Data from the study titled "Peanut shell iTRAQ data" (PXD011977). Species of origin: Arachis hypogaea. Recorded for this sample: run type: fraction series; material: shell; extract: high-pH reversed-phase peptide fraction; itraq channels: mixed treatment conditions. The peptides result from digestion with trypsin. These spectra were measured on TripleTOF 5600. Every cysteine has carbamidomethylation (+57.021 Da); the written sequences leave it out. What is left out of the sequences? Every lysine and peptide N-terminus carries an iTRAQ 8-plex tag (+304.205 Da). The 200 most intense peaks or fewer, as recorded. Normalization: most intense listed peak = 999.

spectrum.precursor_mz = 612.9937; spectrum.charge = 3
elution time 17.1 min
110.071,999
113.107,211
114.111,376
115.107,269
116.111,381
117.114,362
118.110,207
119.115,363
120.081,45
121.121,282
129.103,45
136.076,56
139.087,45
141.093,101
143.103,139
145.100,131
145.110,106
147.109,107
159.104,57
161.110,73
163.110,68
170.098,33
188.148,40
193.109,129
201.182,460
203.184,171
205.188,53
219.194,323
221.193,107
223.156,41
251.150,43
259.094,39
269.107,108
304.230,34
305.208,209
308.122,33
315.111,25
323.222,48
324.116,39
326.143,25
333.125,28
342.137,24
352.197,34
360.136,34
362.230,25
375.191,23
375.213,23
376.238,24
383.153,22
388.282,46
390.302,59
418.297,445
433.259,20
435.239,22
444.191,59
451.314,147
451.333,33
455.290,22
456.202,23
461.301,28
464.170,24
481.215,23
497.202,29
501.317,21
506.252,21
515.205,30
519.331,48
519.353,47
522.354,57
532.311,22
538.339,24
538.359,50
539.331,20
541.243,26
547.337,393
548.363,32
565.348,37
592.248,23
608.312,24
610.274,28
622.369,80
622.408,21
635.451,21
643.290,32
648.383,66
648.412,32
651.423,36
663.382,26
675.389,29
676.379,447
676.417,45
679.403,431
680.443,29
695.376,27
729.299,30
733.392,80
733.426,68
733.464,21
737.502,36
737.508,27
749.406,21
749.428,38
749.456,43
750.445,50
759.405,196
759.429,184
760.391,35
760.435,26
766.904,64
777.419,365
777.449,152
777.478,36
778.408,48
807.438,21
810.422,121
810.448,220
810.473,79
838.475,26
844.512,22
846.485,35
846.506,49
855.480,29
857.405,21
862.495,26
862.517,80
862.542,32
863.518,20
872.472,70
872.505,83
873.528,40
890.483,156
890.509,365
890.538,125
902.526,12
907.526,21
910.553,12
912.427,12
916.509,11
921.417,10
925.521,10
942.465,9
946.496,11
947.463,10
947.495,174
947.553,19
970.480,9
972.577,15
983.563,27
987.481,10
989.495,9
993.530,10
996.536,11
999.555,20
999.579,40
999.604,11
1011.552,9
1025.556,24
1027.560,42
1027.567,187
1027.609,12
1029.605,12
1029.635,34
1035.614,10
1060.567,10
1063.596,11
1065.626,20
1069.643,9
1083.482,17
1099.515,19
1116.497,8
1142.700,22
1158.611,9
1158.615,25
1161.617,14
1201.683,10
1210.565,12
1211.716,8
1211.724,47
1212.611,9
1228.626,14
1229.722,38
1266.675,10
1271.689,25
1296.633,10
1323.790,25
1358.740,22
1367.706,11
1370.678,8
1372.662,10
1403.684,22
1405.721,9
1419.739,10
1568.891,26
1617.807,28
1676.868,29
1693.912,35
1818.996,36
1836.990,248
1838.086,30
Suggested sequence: IEETLHMGGNK
Confidence: very high
PTMs: only the fixed ones
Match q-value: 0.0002
Source protein: Uncharacterized protein (Ahy_A06g029141, A0A445CSM1)
Position in protein: 545-555
Organism: Arachis hypogaea
Measured neutral mass: 1835.959 Da
Order not shown by the fragments: none
Assigned peaks:
ion	m/z
immonium H	110.071
reporter ion	113.107
reporter ion	114.111
reporter ion	115.107
reporter ion	116.111
reporter ion	117.114
reporter ion	118.110
reporter ion	119.115
reporter ion	121.121
int LH-CO	223.156
int LH	251.150
int EE	259.094
int HM	269.107
cleaved tag	305.208
int TLH	352.197
int EET	360.136
int HMGG	383.153
a1	390.302
b1	418.297
y1	451.314
a2	519.353
b2	547.337
y2	565.348
b8²⁺	608.312
y3	622.369
a3	648.383
b3	676.379
y4	679.403
a4	749.428
b4-H2O	759.429
b4-H2O isotope	760.435
b4	777.419
y5	810.448
a5	862.517
a5 isotope	863.518
b5-H2O	872.505
b5	890.509
y6	947.495
a6	999.579
b6	1027.567
y7	1060.567
b7	1158.611
y8	1161.617
y10	1419.739
p	1836.990